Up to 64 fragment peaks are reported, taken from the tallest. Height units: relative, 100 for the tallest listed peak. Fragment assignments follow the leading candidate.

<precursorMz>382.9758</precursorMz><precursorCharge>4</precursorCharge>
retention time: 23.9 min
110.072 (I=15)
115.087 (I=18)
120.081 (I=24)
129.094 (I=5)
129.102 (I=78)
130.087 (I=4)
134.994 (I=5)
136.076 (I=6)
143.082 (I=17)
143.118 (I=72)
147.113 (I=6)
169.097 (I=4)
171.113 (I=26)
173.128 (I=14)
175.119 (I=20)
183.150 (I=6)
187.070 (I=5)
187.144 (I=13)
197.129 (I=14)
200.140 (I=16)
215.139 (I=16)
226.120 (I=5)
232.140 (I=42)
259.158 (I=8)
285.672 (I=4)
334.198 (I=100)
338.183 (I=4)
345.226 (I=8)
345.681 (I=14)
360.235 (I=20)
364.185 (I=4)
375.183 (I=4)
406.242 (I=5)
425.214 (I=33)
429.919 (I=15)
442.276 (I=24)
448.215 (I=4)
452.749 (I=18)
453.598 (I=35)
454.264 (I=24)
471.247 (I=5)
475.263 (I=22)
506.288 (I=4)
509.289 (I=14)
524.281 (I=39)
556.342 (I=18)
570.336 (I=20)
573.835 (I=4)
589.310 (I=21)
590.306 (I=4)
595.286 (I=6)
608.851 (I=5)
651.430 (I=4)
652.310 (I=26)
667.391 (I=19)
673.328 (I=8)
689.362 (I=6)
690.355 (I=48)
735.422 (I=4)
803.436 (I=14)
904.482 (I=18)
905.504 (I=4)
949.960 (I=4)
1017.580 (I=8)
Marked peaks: {"y1": 175.119, "y2": 232.140, "y3": 360.235, "y4": 475.263, "y5": 589.310, "y6": 690.355, "y6++": 345.681, "y7": 803.436, "y8": 904.482, "y8++": 452.749, "y9": 1017.580, "y9++": 509.289, "y12+++": 453.598, "b1": 171.113, "y6-NH3": 673.328, "a1": 143.118}
Leading candidate: [+42.0106]-KVNKITITNDKGR
Match confidence: 99%
Calculated mass: 1527.8733 Da
Bonds covered: 10 of 12
Source protein: Heat shock 70 kDa protein 1-like (HSPA1L, P34931)
Location: 499-511
Organism: Homo sapiens
Measured neutral mass: 1527.874 Da
Stretches of unproven order: V2-K4

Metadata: Derived from Homo sapiens. Method used for fragmentation: HCD.